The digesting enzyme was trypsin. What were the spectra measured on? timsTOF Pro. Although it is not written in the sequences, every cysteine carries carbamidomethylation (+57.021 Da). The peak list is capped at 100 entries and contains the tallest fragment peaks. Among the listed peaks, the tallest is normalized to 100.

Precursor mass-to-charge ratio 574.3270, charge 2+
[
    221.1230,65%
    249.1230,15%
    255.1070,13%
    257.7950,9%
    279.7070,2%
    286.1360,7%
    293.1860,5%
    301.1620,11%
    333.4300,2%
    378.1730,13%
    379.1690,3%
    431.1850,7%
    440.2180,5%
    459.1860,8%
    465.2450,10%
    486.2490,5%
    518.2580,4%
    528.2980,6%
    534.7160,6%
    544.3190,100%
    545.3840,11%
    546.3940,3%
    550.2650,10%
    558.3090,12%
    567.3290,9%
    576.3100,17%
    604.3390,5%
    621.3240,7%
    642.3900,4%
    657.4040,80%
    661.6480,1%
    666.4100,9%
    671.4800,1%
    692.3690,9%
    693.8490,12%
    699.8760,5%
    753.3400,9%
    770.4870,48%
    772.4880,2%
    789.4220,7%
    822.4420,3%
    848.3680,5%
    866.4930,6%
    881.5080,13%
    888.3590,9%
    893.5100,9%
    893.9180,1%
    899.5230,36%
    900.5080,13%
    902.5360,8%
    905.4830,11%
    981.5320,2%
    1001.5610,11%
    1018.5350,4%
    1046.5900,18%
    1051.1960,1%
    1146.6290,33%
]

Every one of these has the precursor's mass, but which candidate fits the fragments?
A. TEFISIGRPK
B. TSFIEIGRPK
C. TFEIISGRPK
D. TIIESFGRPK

The answer is C. b and y ions matched in the spectrum: 5 for A, 2 for B, 9 for C and 2 for D.

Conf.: high
Fragment ions: 544.3190: y5; 657.4040: y6; 770.4870: y7; 899.5230: y8; 1046.5900: y9; 249.1230: b2; 378.1730: b3; 604.3390: b5; 1001.5610: b9; 881.5080: y8-H2O; 301.1620: internal SGR